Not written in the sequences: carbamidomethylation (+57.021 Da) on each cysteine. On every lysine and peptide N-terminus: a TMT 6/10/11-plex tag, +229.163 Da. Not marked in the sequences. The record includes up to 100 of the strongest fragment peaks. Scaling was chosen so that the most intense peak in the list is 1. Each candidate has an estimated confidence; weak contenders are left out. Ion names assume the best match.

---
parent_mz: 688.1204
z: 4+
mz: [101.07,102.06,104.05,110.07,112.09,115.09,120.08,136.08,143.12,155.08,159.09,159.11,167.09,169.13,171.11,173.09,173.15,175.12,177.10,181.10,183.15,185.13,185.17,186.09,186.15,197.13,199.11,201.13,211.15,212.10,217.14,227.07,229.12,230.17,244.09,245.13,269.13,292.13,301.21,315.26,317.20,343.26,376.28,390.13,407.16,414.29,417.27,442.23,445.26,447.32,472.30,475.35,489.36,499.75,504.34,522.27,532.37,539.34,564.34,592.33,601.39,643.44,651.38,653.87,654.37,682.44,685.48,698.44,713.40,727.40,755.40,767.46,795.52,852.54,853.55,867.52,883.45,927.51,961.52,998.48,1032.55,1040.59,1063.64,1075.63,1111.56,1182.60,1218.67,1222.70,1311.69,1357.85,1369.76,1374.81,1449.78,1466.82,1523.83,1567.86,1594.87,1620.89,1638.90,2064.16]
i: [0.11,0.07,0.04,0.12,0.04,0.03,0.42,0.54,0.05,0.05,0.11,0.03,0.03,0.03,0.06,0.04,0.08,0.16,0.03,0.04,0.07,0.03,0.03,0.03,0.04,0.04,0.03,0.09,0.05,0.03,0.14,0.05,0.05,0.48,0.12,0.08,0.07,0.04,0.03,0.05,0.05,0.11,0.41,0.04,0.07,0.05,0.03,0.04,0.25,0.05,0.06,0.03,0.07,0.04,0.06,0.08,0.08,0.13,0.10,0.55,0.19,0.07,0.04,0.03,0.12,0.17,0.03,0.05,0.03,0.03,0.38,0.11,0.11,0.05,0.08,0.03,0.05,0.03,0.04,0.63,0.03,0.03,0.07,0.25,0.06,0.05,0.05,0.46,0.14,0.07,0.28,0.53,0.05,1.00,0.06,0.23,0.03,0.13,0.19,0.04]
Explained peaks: 101.07 -> Imm-Q, 112.09 -> Imm-R-NH3, 120.08 -> Imm-F, 136.08 -> Imm-Y, 155.08 -> int PG, 171.11 -> int TP-CO, 173.09 -> int AT, 181.10 -> int TP-H2O, 185.13 -> int LA, 199.11 -> int TP, 201.13 -> int DL-CO, 217.14 -> int PF-CO, 229.12 -> int DL, 230.17 -> cleaved tag, 244.09 -> int QD, 245.13 -> int PF, 292.13 -> int YQ, 317.20 -> b1, 376.28 -> y1, 407.16 -> int YQD, 417.27 -> a2, 445.26 -> b2, 447.32 -> y2, 504.34 -> y3, 564.34 -> a3, 592.33 -> b3, 601.39 -> y4, 727.40 -> a4, 755.40 -> b4, 883.45 -> b5, 998.48 -> b6, 1075.63 -> y8, 1111.56 -> b7, 1182.60 -> b8, 1222.70 -> y9, 1369.76 -> y10, 1449.78 -> y11-NH3, 1466.82 -> y11, 1567.86 -> y12, 1620.89 -> y13-H2O, 1638.90 -> y13
Best hit: SQFYQDLATPFFGFNRPGAK 99%
Formula: C124[13C]8H191N29[15N]2O33 | Cleavages seen: 16 of 19 | Source protein: Alpha/beta hydrolase (H16_B1943, Q0JZU9) | Position in protein: 153-172 | Species: Cupriavidus necator | Observed mass: 2748.452 Da | Order not fixed by the main ion series: G13-R16

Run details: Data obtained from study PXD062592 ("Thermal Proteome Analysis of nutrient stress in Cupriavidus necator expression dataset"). Organism: Cupriavidus necator H16. The sample: strain: H16; material: cells. The peptides result from digestion with trypsin. Mass spectrometer used: Q Exactive. Note that fragments of known charge are reported as if singly charged.